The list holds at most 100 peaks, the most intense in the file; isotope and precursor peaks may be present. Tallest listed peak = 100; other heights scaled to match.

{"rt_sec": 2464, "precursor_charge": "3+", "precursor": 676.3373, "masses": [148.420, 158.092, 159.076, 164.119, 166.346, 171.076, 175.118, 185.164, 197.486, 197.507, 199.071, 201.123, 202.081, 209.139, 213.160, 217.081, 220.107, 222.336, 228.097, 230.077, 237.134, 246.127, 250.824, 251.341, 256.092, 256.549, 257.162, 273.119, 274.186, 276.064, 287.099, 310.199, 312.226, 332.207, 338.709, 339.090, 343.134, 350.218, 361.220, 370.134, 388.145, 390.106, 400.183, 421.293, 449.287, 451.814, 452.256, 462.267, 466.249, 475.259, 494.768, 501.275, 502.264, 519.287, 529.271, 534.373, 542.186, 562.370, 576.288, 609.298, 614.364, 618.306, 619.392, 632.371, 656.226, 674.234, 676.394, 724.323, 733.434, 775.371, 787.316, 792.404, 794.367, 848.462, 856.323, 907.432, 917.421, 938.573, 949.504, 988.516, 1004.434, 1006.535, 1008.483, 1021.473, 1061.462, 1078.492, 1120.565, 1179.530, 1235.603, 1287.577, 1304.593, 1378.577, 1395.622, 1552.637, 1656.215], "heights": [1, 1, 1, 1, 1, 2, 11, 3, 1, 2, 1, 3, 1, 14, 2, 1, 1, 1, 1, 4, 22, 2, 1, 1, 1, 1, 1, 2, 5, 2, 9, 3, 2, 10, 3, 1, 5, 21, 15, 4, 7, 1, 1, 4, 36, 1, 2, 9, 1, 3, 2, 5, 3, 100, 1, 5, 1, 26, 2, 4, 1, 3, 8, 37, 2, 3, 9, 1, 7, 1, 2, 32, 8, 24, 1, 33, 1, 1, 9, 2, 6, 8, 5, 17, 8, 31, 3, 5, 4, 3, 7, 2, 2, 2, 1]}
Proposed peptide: HVIVIGGGDTGNDC[Carbamidomethyl]IGTSVR - confident, 99%
Modifications: carbamidomethylation on C14
Molecular formula: C83H139N27O30S
Calculated mass: 2025.9902 Da
Explained intensity: 87%
Cleavages seen: 18 of 19
From protein: Glutamate synthase [NADH] (SMACR_02431, A0A8S8ZNE8)
Protein positions: 1897-1916
Measured neutral mass: 2025.990 Da
Peaks accounted for:
* 158.092 = y1-NH3
* 159.076 = int(TG)
* 175.118 = y1
* 185.164 = int(VI-CO)
* 199.071 = int(DT-H2O)
* 202.081 = int(ND-CO)
* 209.139 = a2
* 213.160 = int(VI)
* 217.081 = int(DT)
* 230.077 = int(ND)
* 237.134 = b2
* 257.162 = y2-NH3
* 273.119 = int(TGN)
* 274.186 = y2
* 276.064 = int(DC[Carbamidomethyl])
* 287.099 = int(GND)
* 310.199 = b6 2+
* 312.226 = int(VIV)
* 332.207 = b3-H2O
* 338.709 = b7 2+
* 350.218 = b3
* 361.220 = y3
* 388.145 = int(DTGN)
* 390.106 = int(NDC[Carbamidomethyl])
* 421.293 = a4
* 449.287 = b4
* 462.267 = y4
* 466.249 = b10-H2O 2+
* 475.259 = b10 2+
* 494.768 = b11-H2O 2+
* 501.275 = y5-H2O
* 502.264 = y5-NH3
* 519.287 = y5
* 534.373 = a5
* 562.370 = b5
* 609.298 = b13-H2O 2+
* 614.364 = y6-H2O
* 618.306 = b13 2+
* 619.392 = b6
* 632.371 = y6
* 724.323 = y15-H2O 2+
* 733.434 = b8
* 775.371 = y7-NH3
* 792.404 = y7
* 848.462 = b9
* 907.432 = y8
* 949.504 = b10
* 988.516 = b11-H2O
* 1004.434 = y9-NH3
* 1006.535 = b11
* 1021.473 = y9
* 1061.462 = y10-NH3
* 1078.492 = y10
* 1120.565 = b12
* 1179.530 = y11
* 1235.603 = b13
* 1395.622 = b14

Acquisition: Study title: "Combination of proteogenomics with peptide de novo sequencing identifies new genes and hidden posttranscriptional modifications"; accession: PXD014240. The analysed material came from Sordaria macrospora. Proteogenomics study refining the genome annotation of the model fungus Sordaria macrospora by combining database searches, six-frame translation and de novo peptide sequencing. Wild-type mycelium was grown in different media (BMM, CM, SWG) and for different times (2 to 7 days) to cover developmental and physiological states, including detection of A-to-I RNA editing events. Peptides were produced with trypsin as the protease.